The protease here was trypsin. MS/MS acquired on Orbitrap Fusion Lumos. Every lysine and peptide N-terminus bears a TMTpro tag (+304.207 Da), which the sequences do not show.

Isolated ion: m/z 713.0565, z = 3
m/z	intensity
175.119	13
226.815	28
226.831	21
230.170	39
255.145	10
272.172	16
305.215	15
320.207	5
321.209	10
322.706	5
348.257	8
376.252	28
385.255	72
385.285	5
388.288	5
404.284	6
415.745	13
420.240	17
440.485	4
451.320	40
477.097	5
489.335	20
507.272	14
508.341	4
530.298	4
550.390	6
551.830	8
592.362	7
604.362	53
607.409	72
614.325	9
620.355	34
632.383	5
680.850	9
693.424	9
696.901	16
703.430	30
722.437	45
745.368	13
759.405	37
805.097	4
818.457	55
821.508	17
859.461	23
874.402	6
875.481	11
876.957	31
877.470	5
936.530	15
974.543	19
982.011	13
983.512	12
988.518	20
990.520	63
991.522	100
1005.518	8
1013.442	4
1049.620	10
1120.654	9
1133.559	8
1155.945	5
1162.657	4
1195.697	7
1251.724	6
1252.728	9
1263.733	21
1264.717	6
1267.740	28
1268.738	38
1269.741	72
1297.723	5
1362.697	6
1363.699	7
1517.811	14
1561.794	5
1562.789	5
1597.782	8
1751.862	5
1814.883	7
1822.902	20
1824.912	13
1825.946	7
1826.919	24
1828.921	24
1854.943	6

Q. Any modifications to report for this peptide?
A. No, there is none to report.

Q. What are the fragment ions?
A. y3 (385.255) | y10(2+) (759.405) | b3 (620.355) | b10(2+) (876.957) | y12(2+) (859.461) | b1 (420.240) | y2 (272.172) | b7(2+) (696.901) | cleaved tag (305.215) | b2 (507.272) | y10 (1517.811) | y1 (175.119) | b12(2+) (982.011) | y6 (745.368) | y2-NH3 (255.145) | y5 (614.325) | a3 (592.362) | y7 (874.402) | b6(2+) (632.383)

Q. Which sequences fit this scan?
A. DSLPNKEMNDLPR
Match confidence: 0.99

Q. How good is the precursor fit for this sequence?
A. With a calculated m/z of 713.0571, the error comes to -0.8 ppm.

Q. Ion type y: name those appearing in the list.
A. y1, y2, y3, y5, y6, y7, y10 and y12.

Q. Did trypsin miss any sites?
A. 1, located after K6.

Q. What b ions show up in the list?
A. b1, b2, b3, b6, b7, b10 and b12.